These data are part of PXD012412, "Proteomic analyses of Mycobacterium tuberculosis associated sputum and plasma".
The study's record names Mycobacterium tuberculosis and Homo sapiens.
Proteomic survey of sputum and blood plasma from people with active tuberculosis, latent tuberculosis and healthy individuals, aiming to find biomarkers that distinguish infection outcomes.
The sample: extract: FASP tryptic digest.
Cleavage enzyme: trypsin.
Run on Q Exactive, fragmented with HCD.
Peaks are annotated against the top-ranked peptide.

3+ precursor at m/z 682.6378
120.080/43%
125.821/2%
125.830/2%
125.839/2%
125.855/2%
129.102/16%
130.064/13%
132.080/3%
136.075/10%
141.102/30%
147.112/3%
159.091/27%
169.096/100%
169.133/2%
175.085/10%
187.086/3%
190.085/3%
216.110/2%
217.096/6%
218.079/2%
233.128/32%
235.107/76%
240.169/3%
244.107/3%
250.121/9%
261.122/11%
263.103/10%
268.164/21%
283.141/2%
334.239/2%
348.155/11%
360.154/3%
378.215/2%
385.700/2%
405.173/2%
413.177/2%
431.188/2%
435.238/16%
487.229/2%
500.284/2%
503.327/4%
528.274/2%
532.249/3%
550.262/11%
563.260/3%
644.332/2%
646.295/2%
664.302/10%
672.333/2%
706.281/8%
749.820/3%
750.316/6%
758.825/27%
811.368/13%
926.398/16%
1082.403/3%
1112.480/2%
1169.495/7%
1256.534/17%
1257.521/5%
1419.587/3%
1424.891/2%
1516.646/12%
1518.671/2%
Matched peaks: 120.080 is F immonium; 129.102 is y1-H2O; 136.075 is Y immonium; 141.102 is PA-CO internal; 147.112 is y1; 159.091 is W immonium; 169.096 is PA internal; 216.110 is GW-CO internal; 233.128 is PY-CO internal; 235.107 is a2; 244.107 is GW internal; 250.121 is y2; 261.122 is PY internal; 263.103 is b2; 268.164 is PAV internal; 348.155 is PYS internal; 360.154 is b3; 378.215 is y3; 405.173 is PYSG internal; 413.177 is b4-H2O; 431.188 is b4; 435.238 is y4; 532.249 is y5-H2O; 550.262 is y5; 646.295 is y6-H2O; 664.302 is y6; 706.281 is PYSGWD internal; 749.820 is y13-H2O²⁺; 750.316 is y13-NH3²⁺; 758.825 is y13²⁺; 811.368 is y7; 926.398 is y8; 1112.480 is y9; 1169.495 is y10; 1256.534 is y11; 1419.587 is y12; 1516.646 is y13
Best match: DFPAVPYSGWDFNDGKCK [almost certain, 99%]
Theoretical neutral mass: 2044.8989 Da
Error: -3.6 ppm
Share of listed intensity explained: 87%
Cleavages seen: 16 of 17
Residues the ladder does not order: D1-F2